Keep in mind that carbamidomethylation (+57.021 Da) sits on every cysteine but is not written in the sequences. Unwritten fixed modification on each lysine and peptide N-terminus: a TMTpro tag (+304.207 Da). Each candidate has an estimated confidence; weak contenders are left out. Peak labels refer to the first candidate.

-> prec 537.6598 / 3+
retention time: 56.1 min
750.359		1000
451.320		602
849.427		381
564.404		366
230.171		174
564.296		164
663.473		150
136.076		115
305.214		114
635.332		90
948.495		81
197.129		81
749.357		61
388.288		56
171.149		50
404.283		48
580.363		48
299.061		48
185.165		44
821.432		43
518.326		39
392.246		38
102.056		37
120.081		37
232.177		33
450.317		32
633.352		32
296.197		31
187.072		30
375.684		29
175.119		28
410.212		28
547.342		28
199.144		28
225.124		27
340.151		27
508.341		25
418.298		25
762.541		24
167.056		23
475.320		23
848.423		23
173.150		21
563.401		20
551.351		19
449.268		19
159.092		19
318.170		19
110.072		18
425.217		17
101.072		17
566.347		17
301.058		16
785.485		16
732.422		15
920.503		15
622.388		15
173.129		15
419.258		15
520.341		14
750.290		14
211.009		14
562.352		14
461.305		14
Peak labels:
171.149	int(VV-CO)
187.072	int(DA)
199.144	int(VV)
305.214	intact tag
392.246	b1
449.268	b2
451.320	y1
564.296	b3
564.404	y2
635.332	b4
663.473	y3
750.359	b5
762.541	y4
821.432	a6
849.427	b6
920.503	a7
948.495	b7
Sequences that fit:
1) SGDADVVVLK - 99%
Modifications: only the fixed ones
Formula: C59[13C]14H125N13[15N]4O22
Calculated monoisotopic mass: 1609.9536 Da
Precursor error: +2.5 ppm
Bond coverage: 9 of 9
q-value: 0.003
Measured neutral mass: 1609.958 Da

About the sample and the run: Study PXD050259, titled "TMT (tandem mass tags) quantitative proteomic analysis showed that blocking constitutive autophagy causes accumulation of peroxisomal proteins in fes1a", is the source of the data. Organism of origin: Arabidopsis thaliana. The sample: material: seedlings; medium: MS solid medium. Digestion enzyme: trypsin. The mass spectrometer used was Q Exactive HF, with HCD as the fragmentation method.